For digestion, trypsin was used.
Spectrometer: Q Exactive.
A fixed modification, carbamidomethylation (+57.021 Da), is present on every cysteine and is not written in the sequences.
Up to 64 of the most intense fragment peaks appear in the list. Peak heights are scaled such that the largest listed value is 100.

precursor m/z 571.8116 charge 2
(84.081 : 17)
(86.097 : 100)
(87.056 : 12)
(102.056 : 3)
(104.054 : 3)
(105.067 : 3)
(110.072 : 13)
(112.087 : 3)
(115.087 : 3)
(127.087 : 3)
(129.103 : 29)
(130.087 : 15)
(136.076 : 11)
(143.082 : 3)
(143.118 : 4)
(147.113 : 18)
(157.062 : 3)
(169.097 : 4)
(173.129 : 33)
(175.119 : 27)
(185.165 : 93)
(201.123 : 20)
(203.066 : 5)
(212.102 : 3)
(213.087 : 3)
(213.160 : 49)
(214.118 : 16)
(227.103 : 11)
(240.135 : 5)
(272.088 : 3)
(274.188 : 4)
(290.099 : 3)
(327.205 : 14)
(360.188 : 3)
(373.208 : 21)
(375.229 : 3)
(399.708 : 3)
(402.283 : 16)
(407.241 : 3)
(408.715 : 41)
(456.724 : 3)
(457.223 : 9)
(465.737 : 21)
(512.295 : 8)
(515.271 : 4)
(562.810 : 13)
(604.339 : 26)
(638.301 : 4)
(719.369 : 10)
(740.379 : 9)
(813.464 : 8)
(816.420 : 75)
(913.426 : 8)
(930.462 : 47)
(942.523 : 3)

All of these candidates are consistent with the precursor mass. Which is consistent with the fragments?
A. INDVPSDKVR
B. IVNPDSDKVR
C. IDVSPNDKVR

Answer: B
b and y ions with a match: 5 for A, 13 for B and 4 for C.

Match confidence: secure
Matched peaks:
- 84.08: immonium K-NH3
- 86.10: immonium L/I
- 87.06: immonium N
- 112.09: immonium R-NH3
- 175.12: y_1
- 185.17: a_2
- 203.07: internal DS
- 212.10: internal NP
- 213.09: internal PD
- 213.16: b_2
- 214.12: internal VN
- 274.19: y_2
- 327.21: b_3
- 360.19: y_6^2+
- 399.71: y_7-H2O^2+
- 402.28: y_3
- 408.72: y_7^2+
- 457.22: y_8-NH3^2+
- 465.74: y_8^2+
- 515.27: y_9^2+
- 562.81: p-H2O^2+
- 604.34: y_5
- 719.37: y_6
- 816.42: y_7
- 930.46: y_8